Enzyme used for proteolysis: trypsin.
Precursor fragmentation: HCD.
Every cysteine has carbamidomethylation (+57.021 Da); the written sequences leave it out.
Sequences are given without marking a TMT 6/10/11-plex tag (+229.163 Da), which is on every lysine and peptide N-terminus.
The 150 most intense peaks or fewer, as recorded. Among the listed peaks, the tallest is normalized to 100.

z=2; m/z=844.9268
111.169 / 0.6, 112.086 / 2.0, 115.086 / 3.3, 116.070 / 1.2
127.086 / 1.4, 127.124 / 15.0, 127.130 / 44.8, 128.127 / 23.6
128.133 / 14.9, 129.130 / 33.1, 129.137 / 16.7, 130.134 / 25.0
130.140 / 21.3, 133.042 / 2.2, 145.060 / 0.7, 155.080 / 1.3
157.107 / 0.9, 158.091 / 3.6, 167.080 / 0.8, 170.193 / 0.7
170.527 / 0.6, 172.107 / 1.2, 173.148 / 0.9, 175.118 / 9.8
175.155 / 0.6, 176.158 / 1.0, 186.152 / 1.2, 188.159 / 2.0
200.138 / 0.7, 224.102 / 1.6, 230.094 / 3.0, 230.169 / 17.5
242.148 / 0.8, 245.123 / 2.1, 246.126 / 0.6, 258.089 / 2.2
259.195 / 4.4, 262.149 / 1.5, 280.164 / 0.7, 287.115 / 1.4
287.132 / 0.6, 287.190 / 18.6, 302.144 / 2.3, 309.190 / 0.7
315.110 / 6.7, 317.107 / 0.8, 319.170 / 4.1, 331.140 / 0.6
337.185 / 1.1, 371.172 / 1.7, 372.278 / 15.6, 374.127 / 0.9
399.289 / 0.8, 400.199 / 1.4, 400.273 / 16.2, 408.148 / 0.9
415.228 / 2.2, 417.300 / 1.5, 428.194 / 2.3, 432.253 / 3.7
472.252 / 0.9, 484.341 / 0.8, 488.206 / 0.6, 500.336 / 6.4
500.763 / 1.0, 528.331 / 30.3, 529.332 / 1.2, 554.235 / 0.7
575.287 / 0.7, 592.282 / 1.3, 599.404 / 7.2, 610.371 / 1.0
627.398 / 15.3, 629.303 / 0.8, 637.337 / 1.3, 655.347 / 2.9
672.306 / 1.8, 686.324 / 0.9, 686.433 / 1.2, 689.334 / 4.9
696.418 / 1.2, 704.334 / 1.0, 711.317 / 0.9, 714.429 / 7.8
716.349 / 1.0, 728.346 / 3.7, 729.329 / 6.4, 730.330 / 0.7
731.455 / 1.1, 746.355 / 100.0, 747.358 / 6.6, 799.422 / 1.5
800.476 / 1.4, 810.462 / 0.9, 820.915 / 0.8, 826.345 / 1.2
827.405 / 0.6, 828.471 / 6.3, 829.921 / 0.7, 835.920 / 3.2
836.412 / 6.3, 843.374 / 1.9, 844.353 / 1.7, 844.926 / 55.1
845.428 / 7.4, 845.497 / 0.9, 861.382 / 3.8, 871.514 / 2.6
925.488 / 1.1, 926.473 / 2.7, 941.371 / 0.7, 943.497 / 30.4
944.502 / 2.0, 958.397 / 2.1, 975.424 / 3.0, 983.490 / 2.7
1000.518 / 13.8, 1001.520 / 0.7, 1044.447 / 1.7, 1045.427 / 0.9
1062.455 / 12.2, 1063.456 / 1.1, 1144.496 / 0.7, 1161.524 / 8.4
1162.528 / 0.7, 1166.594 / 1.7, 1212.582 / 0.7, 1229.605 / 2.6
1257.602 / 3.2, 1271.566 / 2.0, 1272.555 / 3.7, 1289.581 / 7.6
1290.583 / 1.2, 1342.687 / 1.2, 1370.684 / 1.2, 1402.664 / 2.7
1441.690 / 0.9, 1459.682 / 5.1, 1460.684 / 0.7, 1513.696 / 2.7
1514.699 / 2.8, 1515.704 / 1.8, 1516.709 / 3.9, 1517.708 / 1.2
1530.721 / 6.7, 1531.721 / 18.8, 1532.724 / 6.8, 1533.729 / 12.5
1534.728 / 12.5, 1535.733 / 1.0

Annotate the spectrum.
175.118 → y1
262.149 → y2
319.170 → y3
432.253 → y4
592.282 → y5
689.334 → y6
746.355 → y7
861.382 → y8
975.424 → y9
1062.455 → y10
1161.524 → y11
1289.581 → y12
1402.664 → y13
287.190 → b1
400.273 → b2
528.331 → b3
627.398 → b4
714.429 → b5
828.471 → b6
943.497 → b7
1000.518 → b8
1257.602 → b10
1370.684 → b11
157.107 → y1-H2O
158.091 → y1-NH3
245.123 → y2-NH3
302.144 → y3-NH3
415.228 → y4-NH3
672.306 → y6-NH3
728.346 → y7-H2O
729.329 → y7-NH3
958.397 → y9-NH3
1044.447 → y10-H2O
1045.427 → y10-NH3
1144.496 → y11-NH3
1271.566 → y12-H2O
1272.555 → y12-NH3
610.371 → b4-NH3
696.418 → b5-H2O
810.462 → b6-H2O
925.488 → b7-H2O
926.473 → b7-NH3
983.490 → b8-NH3
259.195 → a1
372.278 → a2
500.336 → a3
599.404 → a4
686.433 → a5
800.476 → a6
1229.605 → a10
1342.687 → a11
835.920 → prec-H2O^2
836.412 → prec-NH3^2
844.926 → prec^2
127.086 → internal GP-CO
145.060 → internal GS
155.080 → internal GP
230.094 → internal PC-CO
242.148 → internal IQ
258.089 → internal PC
315.110 → internal GPC
317.107 → internal SND
331.140 → internal CLG
371.172 → internal PCL
374.127 → internal SNDG
428.194 → internal GPCL
112.086 → imm R-NH3
133.042 → imm C(cam)
230.169 → whole tag
127.124 → reporter
127.130 → reporter
128.127 → reporter
128.133 → reporter
129.130 → reporter
129.137 → reporter
130.134 → reporter
130.140 → reporter
246.126 → y2-NH3 iso1
529.332 → b3 iso1
730.330 → y7-NH3 iso1
747.358 → y7 iso1
845.428 → prec^2 iso1
944.502 → b7 iso1
1001.520 → b8 iso1
1063.456 → y10 iso1
1162.528 → y11 iso1
1290.583 → y12 iso1

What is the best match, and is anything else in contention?
GIQVSNDGPCLGSR
Match confidence: 99%

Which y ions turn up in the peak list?
y1, y2, y3, y4, y5, y6, y7, y8, y9, y10, y11, y12 and y13.

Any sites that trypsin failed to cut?
No.